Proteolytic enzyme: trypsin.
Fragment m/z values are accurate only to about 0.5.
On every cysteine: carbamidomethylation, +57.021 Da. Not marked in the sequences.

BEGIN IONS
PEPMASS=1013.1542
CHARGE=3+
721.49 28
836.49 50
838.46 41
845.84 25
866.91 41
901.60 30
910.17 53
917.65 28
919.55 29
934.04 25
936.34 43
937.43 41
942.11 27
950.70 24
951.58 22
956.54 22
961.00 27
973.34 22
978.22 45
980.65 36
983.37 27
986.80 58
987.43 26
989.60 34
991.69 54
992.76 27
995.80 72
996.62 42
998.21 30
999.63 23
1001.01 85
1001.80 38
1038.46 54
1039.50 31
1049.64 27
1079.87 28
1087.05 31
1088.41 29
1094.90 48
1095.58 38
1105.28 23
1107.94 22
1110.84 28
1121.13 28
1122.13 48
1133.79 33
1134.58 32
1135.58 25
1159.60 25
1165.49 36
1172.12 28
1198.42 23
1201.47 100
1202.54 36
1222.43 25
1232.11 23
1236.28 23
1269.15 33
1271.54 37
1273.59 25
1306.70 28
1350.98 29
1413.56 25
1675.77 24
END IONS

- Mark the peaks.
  {"721.49": "y5+ or b15-H2O++", "836.49": "y6+", "838.46": "y13++", "845.84": "b17++", "866.91": "y14++", "917.65": "y15++", "1001.01": "b19++", "1038.46": "y8+", "1039.50": "y8+ isotope", "1095.58": "y19++", "1133.79": "b11+", "1201.47": "y9+", "1202.54": "y9+ isotope", "1269.15": "b24++", "1350.98": "b25++", "1675.77": "y13+"}

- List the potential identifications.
  GTLVHLLNDVAATGPETFYTTDYGYYR
Conf.: 99%

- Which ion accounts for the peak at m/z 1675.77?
  Ion y13+ is the peak at m/z 1675.77: the last 13 residues (PETFYTTDYGYYR), charge 1+.

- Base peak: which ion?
  What appears at m/z 1201.47 is y9+, namely the last 9 residues (YTTDYGYYR), charge 1+.

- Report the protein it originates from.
  Paraoxonase (A0A8W8KVZ6), residues 163 to 189 (shared; other genes: 4).